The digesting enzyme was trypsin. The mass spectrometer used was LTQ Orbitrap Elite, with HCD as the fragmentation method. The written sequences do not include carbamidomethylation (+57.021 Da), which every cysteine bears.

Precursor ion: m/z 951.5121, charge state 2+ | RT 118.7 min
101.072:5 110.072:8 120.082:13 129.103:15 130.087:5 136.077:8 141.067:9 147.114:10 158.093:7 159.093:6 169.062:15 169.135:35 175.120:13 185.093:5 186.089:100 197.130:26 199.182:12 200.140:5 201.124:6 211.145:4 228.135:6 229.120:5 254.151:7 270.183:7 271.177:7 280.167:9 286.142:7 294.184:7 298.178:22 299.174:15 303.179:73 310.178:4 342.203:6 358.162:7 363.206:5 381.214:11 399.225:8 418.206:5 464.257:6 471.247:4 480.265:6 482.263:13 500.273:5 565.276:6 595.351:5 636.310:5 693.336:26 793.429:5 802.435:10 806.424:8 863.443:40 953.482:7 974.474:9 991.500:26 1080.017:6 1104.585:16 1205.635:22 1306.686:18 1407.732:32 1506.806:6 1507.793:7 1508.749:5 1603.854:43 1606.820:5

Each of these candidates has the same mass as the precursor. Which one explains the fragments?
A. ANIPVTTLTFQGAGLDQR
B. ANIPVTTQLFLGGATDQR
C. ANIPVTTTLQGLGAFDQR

Choose C, ANIPVTTTLQGLGAFDQR.

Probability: 0.99
Peak assignments: b2 (186.089), y2 (303.179), y15 (1603.854), y8 (863.443), int PV-CO (169.135), y13 (1407.732), y6 (693.336), int PV (197.130), y9 (991.500), int PVT (298.178), y11 (1205.635), y12 (1306.686), y10 (1104.585), b3 (299.174), b2-NH3 (169.062), immonium F (120.082), y1 (175.120), y15 2+ (802.435), y9-NH3 (974.474), int PVT-H2O (280.167), y7 (806.424), int PVTT (399.225), a2 (158.093), a3 (271.177), y14 (1506.806), y4 (565.276), int NI (228.135), int VT (201.124), int PVTTT (500.273), int NI-CO (200.140), y5 (636.310), y15-H2O 2+ (793.429), y3 (418.206), immonium Q (101.072), int IP (211.145)